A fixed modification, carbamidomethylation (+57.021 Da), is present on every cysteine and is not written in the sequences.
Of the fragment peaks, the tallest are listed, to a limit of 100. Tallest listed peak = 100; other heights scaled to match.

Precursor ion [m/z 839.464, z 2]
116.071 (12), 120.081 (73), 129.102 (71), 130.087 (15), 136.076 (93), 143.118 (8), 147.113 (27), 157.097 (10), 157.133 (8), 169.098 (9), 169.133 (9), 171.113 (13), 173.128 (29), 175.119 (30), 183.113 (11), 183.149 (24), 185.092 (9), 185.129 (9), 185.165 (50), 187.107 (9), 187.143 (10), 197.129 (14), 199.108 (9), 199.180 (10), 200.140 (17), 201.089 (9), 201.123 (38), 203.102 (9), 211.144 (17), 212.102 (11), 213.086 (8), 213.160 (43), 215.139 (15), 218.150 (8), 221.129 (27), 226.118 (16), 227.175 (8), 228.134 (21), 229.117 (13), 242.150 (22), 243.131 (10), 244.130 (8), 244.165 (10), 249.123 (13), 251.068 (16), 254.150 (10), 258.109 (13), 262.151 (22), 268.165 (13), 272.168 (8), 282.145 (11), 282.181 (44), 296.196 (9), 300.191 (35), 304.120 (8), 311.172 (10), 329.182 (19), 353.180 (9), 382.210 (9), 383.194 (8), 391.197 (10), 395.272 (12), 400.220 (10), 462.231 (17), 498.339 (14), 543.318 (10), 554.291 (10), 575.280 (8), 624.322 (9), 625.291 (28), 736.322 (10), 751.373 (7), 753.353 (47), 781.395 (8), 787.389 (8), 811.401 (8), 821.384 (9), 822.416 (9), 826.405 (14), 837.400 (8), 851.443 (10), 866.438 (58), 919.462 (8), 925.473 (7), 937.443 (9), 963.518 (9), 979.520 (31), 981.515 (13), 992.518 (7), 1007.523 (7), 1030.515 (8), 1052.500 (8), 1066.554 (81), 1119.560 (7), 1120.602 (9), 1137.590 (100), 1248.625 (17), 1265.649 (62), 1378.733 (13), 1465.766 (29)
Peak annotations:
imm. Y	136.076
internal LS-CO	173.128
y1	175.119
internal LS-H2O	183.113
a2	185.165
internal LI-CO	199.180
internal AE	201.089
internal LS	201.123
b2	213.160
internal LI	227.175
internal LQ	242.150
y2	262.151
b3-H2O	282.181
b3	300.191
internal SLQ-H2O	311.172
internal SLQ	329.182
y3	391.197
internal SLQA	400.220
y4	462.231
y11-H2O^2	624.322
y5	625.291
y6-NH3	736.322
y6	753.353
y7	866.438
y8	979.520
y9	1066.554
y10	1137.590
y11-NH3	1248.625
y11	1265.649
y12	1378.733
y13	1465.766
Hits:
1) VLSLQASLIQYAESR - 99%
Explained intensity: 53%
Precursor neutral mass: 1676.913 Da

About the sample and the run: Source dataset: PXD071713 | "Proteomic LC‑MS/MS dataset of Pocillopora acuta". Species sampled: Pocillopora acuta. Recorded for this sample: material: whole larvae (pool of 10); time: planula larva. The digestion used trypsin. Setup: Q Exactive HF, HCD.